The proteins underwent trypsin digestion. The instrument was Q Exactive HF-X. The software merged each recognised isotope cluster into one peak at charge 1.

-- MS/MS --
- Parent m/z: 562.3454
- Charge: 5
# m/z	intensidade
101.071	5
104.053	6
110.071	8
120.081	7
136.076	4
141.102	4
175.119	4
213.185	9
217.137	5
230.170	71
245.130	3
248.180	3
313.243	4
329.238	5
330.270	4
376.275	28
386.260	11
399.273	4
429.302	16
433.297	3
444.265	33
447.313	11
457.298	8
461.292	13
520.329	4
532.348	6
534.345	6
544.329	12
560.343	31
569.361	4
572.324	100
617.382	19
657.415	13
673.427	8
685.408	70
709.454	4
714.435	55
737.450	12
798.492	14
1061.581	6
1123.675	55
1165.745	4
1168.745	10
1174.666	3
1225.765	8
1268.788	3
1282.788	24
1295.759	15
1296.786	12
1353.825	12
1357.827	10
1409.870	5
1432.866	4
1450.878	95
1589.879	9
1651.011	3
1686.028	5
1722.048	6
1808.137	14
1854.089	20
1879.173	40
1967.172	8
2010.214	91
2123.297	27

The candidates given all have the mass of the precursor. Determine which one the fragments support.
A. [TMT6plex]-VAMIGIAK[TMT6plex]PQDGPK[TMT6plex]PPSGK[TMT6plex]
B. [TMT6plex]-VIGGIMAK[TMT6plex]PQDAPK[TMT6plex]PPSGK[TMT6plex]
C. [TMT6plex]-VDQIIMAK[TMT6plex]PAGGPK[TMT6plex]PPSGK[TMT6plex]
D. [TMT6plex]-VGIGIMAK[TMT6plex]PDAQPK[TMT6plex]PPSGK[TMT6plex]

C

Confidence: near certain
Matched peaks: 101.071 imm(Q) | 104.053 imm(M) | 217.137 int(IM-CO) | 230.170 whole tag | 245.130 int(IM) | 329.238 b1 | 376.275 y1 | 429.302 int(AK[TMT6plex]) | 433.297 y2 | 444.265 b2 | 520.329 y3 | 544.329 a3 | 560.343 int(MAK[TMT6plex]) | 569.361 int(GGPK[TMT6plex]) | 572.324 b3 | 617.382 y4 | 657.415 a4 | 673.427 int(IMAK[TMT6plex]) | 685.408 b4 | 714.435 y5 | 737.450 int(PAGGPK[TMT6plex]) | 798.492 b5 | 1168.745 y7 | 1225.765 y8 | 1282.788 y9 | 1353.825 y10 | 1357.827 b8 | 1432.866 y11-H2O | 1450.878 y11 | 1808.137 y12 | 1879.173 y13 | 2010.214 y14 | 2123.297 y15